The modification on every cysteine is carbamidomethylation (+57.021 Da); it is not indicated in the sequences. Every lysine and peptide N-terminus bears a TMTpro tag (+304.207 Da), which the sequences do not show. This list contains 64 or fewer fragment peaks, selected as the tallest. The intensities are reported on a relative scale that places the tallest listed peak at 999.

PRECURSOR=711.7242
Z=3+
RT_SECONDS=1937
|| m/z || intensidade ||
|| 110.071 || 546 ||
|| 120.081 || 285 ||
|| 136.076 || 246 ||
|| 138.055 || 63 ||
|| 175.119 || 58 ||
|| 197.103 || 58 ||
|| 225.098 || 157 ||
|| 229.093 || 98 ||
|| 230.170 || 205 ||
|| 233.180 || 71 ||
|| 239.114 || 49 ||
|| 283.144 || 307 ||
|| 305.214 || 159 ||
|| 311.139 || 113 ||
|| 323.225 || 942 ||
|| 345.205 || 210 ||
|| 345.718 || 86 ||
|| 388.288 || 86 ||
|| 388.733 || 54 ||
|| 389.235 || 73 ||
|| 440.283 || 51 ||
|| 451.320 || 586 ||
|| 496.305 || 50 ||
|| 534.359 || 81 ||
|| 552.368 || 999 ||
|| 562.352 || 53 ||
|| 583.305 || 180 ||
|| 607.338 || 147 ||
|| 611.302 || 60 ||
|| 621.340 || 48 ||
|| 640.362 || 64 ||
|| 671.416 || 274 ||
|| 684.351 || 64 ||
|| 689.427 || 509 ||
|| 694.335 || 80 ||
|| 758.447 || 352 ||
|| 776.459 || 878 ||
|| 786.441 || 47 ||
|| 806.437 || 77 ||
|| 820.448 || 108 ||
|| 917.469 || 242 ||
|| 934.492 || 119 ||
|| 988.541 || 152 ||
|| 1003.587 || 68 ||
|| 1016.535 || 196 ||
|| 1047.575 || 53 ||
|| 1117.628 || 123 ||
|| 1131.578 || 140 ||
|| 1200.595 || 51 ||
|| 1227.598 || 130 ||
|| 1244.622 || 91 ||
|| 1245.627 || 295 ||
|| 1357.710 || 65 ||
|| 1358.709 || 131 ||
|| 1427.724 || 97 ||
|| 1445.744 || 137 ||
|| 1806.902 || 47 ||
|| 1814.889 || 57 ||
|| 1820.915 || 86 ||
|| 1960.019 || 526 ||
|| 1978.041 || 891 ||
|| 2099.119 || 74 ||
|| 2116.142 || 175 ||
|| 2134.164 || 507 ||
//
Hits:
* FYSSQVNNISHTK, firm, 99%
Molecular formula: C83[13C]14H151N21[15N]4O28 | Error: -0.2 ppm | Explained intensity: 50% | Order not shown by the fragments: F1-Q5
Annotation: Imm-H (110.071) | Imm-F (120.081) | Imm-Y (136.076) | int SH-CO (197.103) | int SH (225.098) | int NN (229.093) | int HT (239.114) | intact tag (305.214) | y4(2+) (388.733) | y1 (451.320) | y2-H2O (534.359) | y2 (552.368) | y3-H2O (671.416) | y3 (689.427) | y4-H2O (758.447) | y4 (776.459) | b5 (917.469) | a6 (988.541) | y6 (1003.587) | b6 (1016.535) | y7 (1117.628) | b8-NH3 (1227.598) | b8 (1244.622) | b9 (1357.710) | b10-NH3 (1427.724)

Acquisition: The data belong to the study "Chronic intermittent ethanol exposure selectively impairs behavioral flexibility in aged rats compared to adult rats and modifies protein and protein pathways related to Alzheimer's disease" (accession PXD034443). organism=Rattus norvegicus. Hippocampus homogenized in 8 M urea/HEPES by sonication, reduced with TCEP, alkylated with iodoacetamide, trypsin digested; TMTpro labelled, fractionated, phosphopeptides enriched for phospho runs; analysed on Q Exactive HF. The sample: material: hippocampus; time: young adult (8 weeks old at start); tmt mix: ethanol gavage and water gavage rats; fraction: 14. The protease here was trypsin. MS instrument: Q Exactive HF.